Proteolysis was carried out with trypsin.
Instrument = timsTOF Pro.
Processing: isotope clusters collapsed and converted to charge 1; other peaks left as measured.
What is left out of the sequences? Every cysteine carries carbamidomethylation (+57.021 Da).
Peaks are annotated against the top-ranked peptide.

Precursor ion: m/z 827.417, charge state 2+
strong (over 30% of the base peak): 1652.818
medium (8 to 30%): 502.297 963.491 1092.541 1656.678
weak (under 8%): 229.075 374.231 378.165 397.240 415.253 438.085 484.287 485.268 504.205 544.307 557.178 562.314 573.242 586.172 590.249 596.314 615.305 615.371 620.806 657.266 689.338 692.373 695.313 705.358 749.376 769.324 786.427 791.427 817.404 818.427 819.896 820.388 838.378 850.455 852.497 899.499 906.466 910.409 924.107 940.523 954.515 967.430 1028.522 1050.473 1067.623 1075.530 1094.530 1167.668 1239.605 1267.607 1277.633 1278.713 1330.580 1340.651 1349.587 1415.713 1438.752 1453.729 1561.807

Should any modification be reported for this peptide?
Yes, as follows: oxidation on M10.

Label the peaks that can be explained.
| m/z | ion |
|---|---|
| 378.165 | internal TFE |
| 397.240 | b4-H2O+ |
| 415.253 | b4+ |
| 484.287 | y4-H2O+ |
| 485.268 | y4-NH3+ |
| 502.297 | y4+ |
| 544.307 | b5-H2O+ |
| 562.314 | b5+ |
| 615.371 | y5+ |
| 818.427 | p-H2O++ |
| 906.466 | y8+ |
| 963.491 | y9+ |
| 1092.541 | y10+ |
| 1239.605 | y11+ |
| 1340.651 | y12+ |
| 1453.729 | y13+ |

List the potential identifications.
1) SLITFEGGSM(ox)IQVQK (0.90)

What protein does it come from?
Fatty acid-binding protein 9 (Fabp9, O08716), residues 83 to 97.

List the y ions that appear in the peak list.
y4, y5, y8, y9, y10, y11, y12 and y13.

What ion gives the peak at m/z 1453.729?
The ion y13+ gives the peak at m/z 1453.729; it corresponds to the last 13 residues (ITFEGGSMIQVQK), charge 1+.